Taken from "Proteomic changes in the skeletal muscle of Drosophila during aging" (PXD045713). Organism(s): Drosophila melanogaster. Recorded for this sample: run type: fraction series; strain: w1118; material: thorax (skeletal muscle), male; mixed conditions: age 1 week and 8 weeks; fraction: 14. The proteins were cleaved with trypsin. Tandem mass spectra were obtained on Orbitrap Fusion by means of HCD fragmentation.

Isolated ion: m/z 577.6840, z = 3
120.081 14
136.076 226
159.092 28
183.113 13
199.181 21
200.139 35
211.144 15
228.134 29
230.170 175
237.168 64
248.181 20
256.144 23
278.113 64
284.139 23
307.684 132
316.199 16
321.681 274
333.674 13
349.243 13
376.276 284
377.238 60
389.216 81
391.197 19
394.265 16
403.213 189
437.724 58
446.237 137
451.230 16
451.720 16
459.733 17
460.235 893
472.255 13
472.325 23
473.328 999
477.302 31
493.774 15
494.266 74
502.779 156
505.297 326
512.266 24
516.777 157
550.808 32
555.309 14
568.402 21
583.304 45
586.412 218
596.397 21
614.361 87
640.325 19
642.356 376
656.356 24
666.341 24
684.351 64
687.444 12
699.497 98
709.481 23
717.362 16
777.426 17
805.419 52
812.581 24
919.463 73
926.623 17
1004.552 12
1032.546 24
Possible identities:
1. [TMT6plex]-FQHYNIILPK[TMT6plex], 99%
Modifications: a TMT 6/10/11-plex tag on the N-terminus and a TMT 6/10/11-plex tag on K10 | Elemental formula: C78[13C]8H133N17[15N]2O18 | Theoretical neutral mass: 1730.0285 Da | Mass error: +1.0 ppm | Explained intensity: 80% | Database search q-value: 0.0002 | Residues the ladder does not order: none
Labelled peaks: y1 (376.276) | y2 (473.328) | y2^2+ (237.168) | y3 (586.412) | y4 (699.497) | y5 (812.581) | y6 (926.623) | b1 (377.238) | b2 (505.297) | b3 (642.356) | b3^2+ (321.681) | b4 (805.419) | b4^2+ (403.213) | b5 (919.463) | b5^2+ (460.235) | b6 (1032.546) | b6^2+ (516.777) | y3-H2O (568.402) | b5-H2O^2+ (451.230) | b5-NH3^2+ (451.720) | a1 (349.243) | a2 (477.302) | a3 (614.361) | a4 (777.426) | a6 (1004.552) | internal NI-CO (200.139) | internal LP (211.144) | internal NI (228.134) | internal YN (278.113) | internal YNI (391.197) | Imm-F (120.081) | Imm-Y (136.076) | whole tag (230.170)